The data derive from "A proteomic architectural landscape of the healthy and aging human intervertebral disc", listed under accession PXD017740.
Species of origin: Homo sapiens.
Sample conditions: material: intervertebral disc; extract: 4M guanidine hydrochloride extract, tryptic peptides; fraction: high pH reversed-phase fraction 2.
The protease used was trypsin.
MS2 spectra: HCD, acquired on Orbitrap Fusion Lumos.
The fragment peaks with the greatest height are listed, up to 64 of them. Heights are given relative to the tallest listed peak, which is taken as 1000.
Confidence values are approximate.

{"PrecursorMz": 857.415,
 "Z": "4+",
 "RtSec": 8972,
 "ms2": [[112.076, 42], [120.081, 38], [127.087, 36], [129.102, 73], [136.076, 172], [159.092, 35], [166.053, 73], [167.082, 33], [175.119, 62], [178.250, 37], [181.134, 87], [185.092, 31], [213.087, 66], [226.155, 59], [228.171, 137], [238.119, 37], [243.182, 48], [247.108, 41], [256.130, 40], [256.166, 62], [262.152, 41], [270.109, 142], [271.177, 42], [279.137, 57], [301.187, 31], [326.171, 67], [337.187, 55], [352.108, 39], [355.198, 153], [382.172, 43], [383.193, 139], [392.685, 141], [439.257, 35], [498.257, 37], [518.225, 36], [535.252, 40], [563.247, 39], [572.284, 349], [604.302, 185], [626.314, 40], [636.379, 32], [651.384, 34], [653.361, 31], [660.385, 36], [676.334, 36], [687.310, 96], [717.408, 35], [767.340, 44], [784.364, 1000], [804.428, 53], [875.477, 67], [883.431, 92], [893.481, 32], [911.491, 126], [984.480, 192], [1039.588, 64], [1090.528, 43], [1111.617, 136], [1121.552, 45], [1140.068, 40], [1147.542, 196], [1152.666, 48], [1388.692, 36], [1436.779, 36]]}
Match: K(+27.99)VPDGLPSALEQLYM(+15.99)EHNNVYTVPDSYFR 15% / (+27.99)-KVPDGLPSALEQLYM(+15.99)EHNNVYTVPDSYFR 10% / KVPDGLPS(+27.99)ALEQLYM(+15.99)EHNNVYTVPDSYFR 5%
The fragments leave the site open.
Neutral mass: 3425.631 Da
Fragment assignments under the best match: 784.364 y6, 572.284 y4, 1147.542 y9, 984.480 y8, 136.076 Imm-Y, 355.198 internal-GLPS, 270.109 internal-PDG, 392.685 y6^2+, 383.193 internal-PDGL, 228.171 a2, 687.310 y5, 883.431 y7, 129.102 a1, 213.087 internal-PD, 256.166 b2, 175.119 y1, 804.428 b8-18, 767.340 y6-17, 256.130 internal-PSA, 626.314 internal-PSALEQ, 120.081 Imm-F, 498.257 internal-PSALE, 238.119 internal-PSA-18, 167.082 internal-PS-18, 893.481 b9, 185.092 internal-PS